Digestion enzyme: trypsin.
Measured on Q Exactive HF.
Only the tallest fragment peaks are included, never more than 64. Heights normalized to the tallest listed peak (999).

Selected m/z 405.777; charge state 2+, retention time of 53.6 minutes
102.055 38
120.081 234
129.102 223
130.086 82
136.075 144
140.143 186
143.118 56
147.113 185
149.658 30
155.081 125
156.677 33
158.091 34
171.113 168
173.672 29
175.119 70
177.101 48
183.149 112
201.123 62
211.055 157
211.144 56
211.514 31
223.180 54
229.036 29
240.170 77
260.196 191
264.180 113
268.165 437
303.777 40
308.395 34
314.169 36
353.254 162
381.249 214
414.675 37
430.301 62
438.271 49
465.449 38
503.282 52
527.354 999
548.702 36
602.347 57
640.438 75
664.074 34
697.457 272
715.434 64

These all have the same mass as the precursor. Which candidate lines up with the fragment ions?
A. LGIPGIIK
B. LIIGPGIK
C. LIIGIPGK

Choose A, LGIPGIIK. Matched b and y ion counts: 10 for A, 3 for B and 2 for C.

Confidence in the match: very high, 99%
Peak identities: 129.102 = y1-H2O, 130.086 = y1-NH3, 143.118 = a2, 147.113 = y1, 155.081 = int(PG), 171.113 = b2, 183.149 = int(IP-CO), 211.144 = int(IP), 260.196 = y2, 264.180 = y5 2+, 268.165 = int(GIP), 353.254 = a4, 381.249 = b4, 430.301 = y4, 438.271 = b5, 527.354 = y5, 640.438 = y6, 697.457 = y7